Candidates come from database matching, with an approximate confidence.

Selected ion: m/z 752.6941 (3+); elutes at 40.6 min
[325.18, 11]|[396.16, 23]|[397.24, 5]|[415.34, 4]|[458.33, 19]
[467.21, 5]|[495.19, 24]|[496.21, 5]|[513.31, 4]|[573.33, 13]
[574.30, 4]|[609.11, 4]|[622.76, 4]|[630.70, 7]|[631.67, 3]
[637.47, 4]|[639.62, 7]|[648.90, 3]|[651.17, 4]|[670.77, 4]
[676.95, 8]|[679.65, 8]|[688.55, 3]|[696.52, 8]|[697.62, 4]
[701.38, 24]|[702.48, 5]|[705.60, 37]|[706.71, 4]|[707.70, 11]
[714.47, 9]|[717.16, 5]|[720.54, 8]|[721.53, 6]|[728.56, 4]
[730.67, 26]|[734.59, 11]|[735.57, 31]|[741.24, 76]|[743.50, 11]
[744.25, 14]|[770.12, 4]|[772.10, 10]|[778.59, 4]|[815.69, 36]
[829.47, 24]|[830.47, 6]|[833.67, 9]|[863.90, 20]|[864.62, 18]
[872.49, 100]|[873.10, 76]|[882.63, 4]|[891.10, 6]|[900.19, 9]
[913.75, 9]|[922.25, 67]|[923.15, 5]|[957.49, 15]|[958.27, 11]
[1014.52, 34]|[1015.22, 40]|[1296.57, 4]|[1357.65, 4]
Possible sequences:
#1 EVNAVNSENDKNLQQDPWR	almost certain
Precursor mass error: +1.7 ppm
Share of listed intensity explained: 51%
Cleavages seen: 10 of 18
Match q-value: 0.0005
Interpreted peaks: b(3)-H2O (325.18), b(4)-H2O (396.16), y(6) 2+ (415.34), y(3) (458.33), b(5) (513.31), y(4) (573.33), y(4) 13C (574.30), b(12)-H2O 2+ (648.90), y(17) 3+ (676.95), y(5) (701.38), y(5) 13C (702.48), b(13)-H2O 2+ (705.60), y(11) 2+ (707.70), b(7) or b(13) 2+ (714.47), y(12) 2+ (772.10), b(14) 2+ (778.59), y(13) 2+ (815.69), y(6) (829.47), y(6) 13C (830.47), b(15)-H2O 2+ (833.67), y(14) 2+ (872.49), b(16)-H2O 2+ (891.10), b(16) 2+ (900.19), y(15) 2+ (922.25), b(9) or y(16) 2+ (957.49), y(17) 2+ (1014.52), b(12)-H2O (1296.57)

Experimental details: Organism: Magallana gigas. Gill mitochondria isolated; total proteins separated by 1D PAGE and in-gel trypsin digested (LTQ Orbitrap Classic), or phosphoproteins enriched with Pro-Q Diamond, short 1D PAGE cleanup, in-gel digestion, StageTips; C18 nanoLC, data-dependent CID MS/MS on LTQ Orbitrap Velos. Recorded for this sample: material: gill mitochondria. The proteins had been digested by trypsin. Fragmented using CID. Fragment m/z values are accurate only to about 0.5.